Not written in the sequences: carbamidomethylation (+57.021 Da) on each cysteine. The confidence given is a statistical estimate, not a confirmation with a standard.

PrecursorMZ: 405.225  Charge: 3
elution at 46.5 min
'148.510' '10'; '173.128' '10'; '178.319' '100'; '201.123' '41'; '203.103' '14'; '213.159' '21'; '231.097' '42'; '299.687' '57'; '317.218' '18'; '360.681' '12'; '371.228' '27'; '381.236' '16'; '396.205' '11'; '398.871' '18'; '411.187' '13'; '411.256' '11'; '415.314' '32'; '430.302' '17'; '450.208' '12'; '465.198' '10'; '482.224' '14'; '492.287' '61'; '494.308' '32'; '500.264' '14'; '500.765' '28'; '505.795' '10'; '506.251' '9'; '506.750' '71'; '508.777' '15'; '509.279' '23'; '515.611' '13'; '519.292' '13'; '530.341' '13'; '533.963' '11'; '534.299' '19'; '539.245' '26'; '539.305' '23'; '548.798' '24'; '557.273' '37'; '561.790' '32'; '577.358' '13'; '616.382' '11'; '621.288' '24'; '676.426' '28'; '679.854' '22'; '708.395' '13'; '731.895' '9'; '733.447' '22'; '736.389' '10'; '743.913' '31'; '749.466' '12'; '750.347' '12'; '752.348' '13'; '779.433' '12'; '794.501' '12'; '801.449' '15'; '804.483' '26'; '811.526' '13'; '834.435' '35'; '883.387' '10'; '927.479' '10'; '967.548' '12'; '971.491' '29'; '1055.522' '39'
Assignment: TEYAGVVPHLK (0.99)
PTMs: none
Molecular formula: C56H88N14O16
Matched intensity: 32%
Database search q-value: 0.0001
Neutral mass: 1212.653 Da
Peak labels:
'148.510' '10' ?; '173.128' '10' ?; '178.319' '100' ?; '201.123' '41' ?; '203.103' '14' a2+; '213.159' '21' ?; '231.097' '42' b2+; '299.687' '57' ?; '317.218' '18' ?; '360.681' '12' ?; '371.228' '27' ?; '381.236' '16' z3+; '396.205' '11' ?; '398.871' '18' ?; '411.187' '13' c3+; '411.256' '11' ?; '415.314' '32' ?; '430.302' '17' ?; '450.208' '12' ?; '465.198' '10' b4+; '482.224' '14' c4+; '492.287' '61' y9++; '494.308' '32' y4+; '500.264' '14' ?; '500.765' '28' ?; '505.795' '10' ?; '506.251' '9' ?; '506.750' '71' ?; '508.777' '15' ?; '509.279' '23' ?; '515.611' '13' ?; '519.292' '13' ?; '530.341' '13' ?; '533.963' '11' ?; '534.299' '19' ?; '539.245' '26' c5+; '539.305' '23' ?; '548.798' '24' z10++; '557.273' '37' ?; '561.790' '32' ?; '577.358' '13' z5+; '616.382' '11' ?; '621.288' '24' b6+; '676.426' '28' z6+; '679.854' '22' ?; '708.395' '13' ?; '731.895' '9' ?; '733.447' '22' z7+; '736.389' '10' ?; '743.913' '31' ?; '749.466' '12' y7+; '750.347' '12' ?; '752.348' '13' ?; '779.433' '12' ?; '794.501' '12' ?; '801.449' '15' ?; '804.483' '26' z8+; '811.526' '13' ?; '834.435' '35' c8+; '883.387' '10' ?; '927.479' '10' ?; '967.548' '12' z9+; '971.491' '29' c9+; '1055.522' '39' ?

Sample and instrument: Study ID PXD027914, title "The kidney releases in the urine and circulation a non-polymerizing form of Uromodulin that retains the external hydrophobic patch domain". The protein sample was treated with trypsin for digestion. Fragmentation mode: EThcD.